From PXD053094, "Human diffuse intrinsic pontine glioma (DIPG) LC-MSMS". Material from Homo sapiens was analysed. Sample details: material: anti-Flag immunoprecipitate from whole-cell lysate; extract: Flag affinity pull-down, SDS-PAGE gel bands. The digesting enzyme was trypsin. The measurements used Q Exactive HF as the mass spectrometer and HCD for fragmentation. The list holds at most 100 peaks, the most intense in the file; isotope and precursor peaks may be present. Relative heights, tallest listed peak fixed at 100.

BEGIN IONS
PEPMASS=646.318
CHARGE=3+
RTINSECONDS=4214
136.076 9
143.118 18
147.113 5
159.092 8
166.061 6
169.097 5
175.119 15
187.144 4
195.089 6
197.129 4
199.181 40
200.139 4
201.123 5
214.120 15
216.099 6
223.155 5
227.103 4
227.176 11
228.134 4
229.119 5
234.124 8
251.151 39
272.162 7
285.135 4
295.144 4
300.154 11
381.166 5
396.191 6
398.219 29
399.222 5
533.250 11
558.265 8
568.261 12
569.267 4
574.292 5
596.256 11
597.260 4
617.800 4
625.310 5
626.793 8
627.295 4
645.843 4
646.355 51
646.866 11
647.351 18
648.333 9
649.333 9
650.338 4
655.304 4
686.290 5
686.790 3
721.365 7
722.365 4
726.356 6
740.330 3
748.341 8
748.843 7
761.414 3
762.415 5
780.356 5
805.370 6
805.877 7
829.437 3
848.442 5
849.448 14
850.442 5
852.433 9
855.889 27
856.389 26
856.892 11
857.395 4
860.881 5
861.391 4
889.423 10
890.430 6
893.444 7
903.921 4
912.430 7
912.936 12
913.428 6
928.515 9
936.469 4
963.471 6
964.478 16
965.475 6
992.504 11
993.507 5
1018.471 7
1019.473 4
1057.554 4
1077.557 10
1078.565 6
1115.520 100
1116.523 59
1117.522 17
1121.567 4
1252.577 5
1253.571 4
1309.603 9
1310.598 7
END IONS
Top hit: ILTNWGHPEYTC(pam)IYR [0.70]
Peaks accounted for: Imm-Y = 136.076, Imm-W = 159.092, y1 = 175.119, a2 = 199.181, b2 = 227.176, internal WGH = 381.166, y8^2+ = 558.265, y4 = 625.310, y9^2+ = 626.793, y9^2+ 13C = 627.295, y10^2+ = 655.304, y5 = 726.356, y11^2+ = 748.341, y11^2+ 13C = 748.843, y12^2+ = 805.370, y12^2+ 13C = 805.877, y13^2+ = 855.889, y13^2+ 13C = 856.389, y13^2+ 13C2 = 856.892, y13^2+ 13C3 = 857.395, y6 = 889.423, y6 13C = 890.430, y14-17^2+ = 903.921, y14^2+ = 912.430, y14^2+ 13C = 912.936, y7 = 1018.471, y7 13C = 1019.473, y8 = 1115.520, y8 13C = 1116.523, y8 13C2 = 1117.522, y9 = 1252.577, y9 13C = 1253.571, y10 = 1309.603, y10 13C = 1310.598